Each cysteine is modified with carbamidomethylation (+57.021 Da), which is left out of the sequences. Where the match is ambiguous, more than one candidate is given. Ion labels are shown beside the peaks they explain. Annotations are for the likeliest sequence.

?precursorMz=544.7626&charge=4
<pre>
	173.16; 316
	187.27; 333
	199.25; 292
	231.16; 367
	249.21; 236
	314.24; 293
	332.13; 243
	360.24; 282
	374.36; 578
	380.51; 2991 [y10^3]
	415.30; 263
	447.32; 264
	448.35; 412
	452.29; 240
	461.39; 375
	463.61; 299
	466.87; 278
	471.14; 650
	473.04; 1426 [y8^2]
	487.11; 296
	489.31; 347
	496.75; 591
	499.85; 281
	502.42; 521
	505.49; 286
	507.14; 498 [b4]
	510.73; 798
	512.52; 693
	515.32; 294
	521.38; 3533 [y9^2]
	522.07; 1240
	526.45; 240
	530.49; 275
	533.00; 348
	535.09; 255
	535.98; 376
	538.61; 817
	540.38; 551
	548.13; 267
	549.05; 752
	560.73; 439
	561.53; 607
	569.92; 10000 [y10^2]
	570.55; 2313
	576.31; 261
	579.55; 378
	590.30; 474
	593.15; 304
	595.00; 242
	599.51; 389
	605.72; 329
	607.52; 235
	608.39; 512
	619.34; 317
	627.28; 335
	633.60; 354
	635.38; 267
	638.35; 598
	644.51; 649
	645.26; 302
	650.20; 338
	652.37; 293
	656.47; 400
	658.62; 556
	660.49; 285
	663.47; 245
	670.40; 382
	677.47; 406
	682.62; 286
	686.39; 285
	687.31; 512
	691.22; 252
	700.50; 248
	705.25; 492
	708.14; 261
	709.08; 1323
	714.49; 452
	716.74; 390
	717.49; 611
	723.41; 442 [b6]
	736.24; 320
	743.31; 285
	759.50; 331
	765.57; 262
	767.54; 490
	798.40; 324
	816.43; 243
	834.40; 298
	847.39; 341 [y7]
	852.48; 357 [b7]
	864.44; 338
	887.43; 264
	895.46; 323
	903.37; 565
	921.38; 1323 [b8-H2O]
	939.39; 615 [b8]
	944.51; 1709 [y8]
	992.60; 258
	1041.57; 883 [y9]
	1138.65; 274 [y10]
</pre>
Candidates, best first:
1. EFTETDESVPPPGEEEKKK (0.99)
Modified residues: none
Molecular formula: C94H146N22O37
Calculated mass: 2175.0219 Da
Share of listed intensity explained: 40%
Source protein: Small muscular protein (SMPX, A0A6J0TBH1)
Position in protein: 35-53
Residues whose order the peaks leave open: E1-E4, T5-D6, G13-K19

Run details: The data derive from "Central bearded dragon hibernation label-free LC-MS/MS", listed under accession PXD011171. Derived from Pogona vitticeps. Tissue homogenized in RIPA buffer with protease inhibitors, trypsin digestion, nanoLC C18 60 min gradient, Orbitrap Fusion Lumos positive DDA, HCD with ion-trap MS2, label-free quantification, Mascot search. Protein digestion was performed with trypsin. The instrument was Orbitrap Fusion Lumos. Fragment masses are of low resolution, good to about 0.5 m/z.